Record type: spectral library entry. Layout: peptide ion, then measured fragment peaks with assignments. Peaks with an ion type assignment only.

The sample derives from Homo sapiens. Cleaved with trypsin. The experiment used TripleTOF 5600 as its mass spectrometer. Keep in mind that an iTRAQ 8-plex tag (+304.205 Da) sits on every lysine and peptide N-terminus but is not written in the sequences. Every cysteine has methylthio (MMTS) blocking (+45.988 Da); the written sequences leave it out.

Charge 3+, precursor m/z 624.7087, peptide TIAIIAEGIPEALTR
102.057	1	E immonium
112.087	1	R-17 immonium
157.133	4	internal IA-28
158.093	2	y1-17
169.059	2	internal EG-18
173.093	4	internal AE-28
175.119	11	y1
185.129	6	internal IA
187.071	3	internal EG
199.109	8	internal PE-28
199.182	1	internal II-28
201.087	11	internal AE
215.138	2	internal LT
227.104	16	internal PE
227.173	1	internal II
240.099	1	internal AEG-18
258.108	8	internal AEG
259.142	6	y2-17
276.167	5	y2
298.141	20	internal PEA
314.171	2	internal IAE
371.191	3	internal IAEG
372.221	4	y3-17
406.259	13	b1
411.222	3	internal IPEA
443.262	2	y4-17
460.289	24	y4
491.344	3	a2
501.332	7	b2-18
512.271	2	internal PEALT
519.344	23	b2
562.386	3	a3
571.318	1	y5-18
590.379	89	b3
668.364	2	y6-18
669.358	5	y6-17
675.471	6	a4
685.463	3	b4-18
686.382	100	y6
703.467	5	b4
799.476	4	y7
816.550	23	b5
856.489	24	y8
887.579	5	b6
967.528	2	y9-18
985.532	9	y9
1016.618	2	b7
1056.573	10	y10
1169.654	2	y11
Confidence: confident

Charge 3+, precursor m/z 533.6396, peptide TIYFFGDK
136.076	58	Y immonium
267.151	10	internal FF-28
295.144	6	internal FF
406.259	41	b1
451.317	66	y1
491.348	10	a2
501.328	33	b2-18
519.344	95	b2
566.336	19	y2
623.367	69	y3
654.413	15	a3
664.394	5	b3-18
682.410	100	b3
770.438	31	y4
829.468	28	b4
976.527	3	b5
Confidence: confident

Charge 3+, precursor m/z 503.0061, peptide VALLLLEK
376.284	9	a1
404.281	66	b1
451.314	49	y1
475.316	100	b2
562.347	15	y2-18
580.363	37	y2
588.395	96	b3
693.446	20	y3
701.484	68	b4
814.582	22	b5
Confidence: confident

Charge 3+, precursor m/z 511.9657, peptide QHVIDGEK
110.071	61	H immonium
111.073	10	H immonium 13C
285.670	21	b2(2+)
305.210	39	cleaved tag
335.201	10	b3(2+)
405.267	6	a1
433.269	100	b1
451.315	47	y1
542.335	6	a2
570.323	30	b2
637.373	16	y3
752.404	8	y4
865.487	6	y5
964.559	2	y6
Confidence: confident

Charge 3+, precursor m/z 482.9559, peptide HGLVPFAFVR
110.071	45	H immonium
175.122	12	y1
217.134	31	internal PF-28
219.113	16	internal FA
221.639	45	b1(2+)
245.130	28	internal PF
257.162	12	y2-17
305.210	18	cleaved tag
316.167	24	internal PFA
356.225	9	b4(2+)
421.260	8	y3
442.272	11	b1
492.288	31	y4
499.293	100	b2
612.377	18	b3
639.362	39	y5
719.387	7	y6-17
736.419	84	y6
1005.582	5	y9
Confidence: confident

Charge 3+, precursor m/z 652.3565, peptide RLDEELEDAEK
305.213	100	cleaved tag
345.217	47	b3(2+)
451.319	58	y1
474.252	71	b5(2+)
530.805	41	b6(2+)
595.333	70	b7(2+)
688.348	23	b9(2+)
689.422	41	b3
766.437	52	y4
801.427	17	b4-17
930.490	17	b5-17
947.525	39	b5
1060.580	13	b6
1189.622	15	b7
1381.657	6	y9
Confidence: confident